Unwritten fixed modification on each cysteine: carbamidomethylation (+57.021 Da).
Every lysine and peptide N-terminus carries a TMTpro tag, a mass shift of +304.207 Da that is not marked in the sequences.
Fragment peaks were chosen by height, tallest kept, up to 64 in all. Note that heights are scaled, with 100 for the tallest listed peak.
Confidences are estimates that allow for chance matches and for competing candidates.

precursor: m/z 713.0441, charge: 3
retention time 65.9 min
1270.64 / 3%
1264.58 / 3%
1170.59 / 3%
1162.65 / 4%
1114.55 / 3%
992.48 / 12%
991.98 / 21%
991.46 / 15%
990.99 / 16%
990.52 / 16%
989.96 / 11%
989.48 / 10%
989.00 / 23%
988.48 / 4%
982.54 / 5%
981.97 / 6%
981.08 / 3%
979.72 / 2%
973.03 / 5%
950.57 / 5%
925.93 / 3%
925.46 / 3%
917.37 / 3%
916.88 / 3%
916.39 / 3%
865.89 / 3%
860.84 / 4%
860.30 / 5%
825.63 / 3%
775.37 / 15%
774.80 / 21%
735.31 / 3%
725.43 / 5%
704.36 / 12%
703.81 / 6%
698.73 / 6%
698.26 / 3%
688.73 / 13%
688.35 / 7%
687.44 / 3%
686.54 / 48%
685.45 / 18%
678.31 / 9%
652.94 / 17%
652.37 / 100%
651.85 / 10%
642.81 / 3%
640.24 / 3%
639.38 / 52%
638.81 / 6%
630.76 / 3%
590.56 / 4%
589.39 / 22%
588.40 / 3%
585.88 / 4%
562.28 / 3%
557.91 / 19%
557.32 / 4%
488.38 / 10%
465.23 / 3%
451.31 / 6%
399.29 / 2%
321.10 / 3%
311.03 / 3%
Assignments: {"589.39": "y5", "704.36": "y6 +D", "488.38": "y8^2 +RD", "562.28": "b3 +LSG", "725.43": "b4 +Y", "950.57": "b7 +PGA", "1162.65": "b9 +PD", "774.80": "b12^2 +RDD", "925.46": "b15^2 +LST", "981.97": "b16^2 +L", "590.56": "y5 iso1"}
Candidate sequences: {"LSGYPGAPDRDDLSTLR": "99%"}
Calculated mass: 2136.1136 Da
Explained intensity: 15%
Bonds covered: 8 of 16
From protein: Putative CbxX/CfqX family protein (KY5_1184, A0A291Q3L6)
Neutral mass: 2136.110 Da
Order taken from the database: L1-G3, P5-A7, P8-D9, R10-D11, L13-T15

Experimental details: The sample was obtained from Streptomyces formicae. Recorded for this sample: material: whole-cell biomass; medium: SFM agar; time: 5 days growth. The proteins underwent trypsin digestion. MS/MS on Orbitrap Eclipse, fragmentation by CID. Fragments were measured at unit resolution, so match them within 0.5 m/z.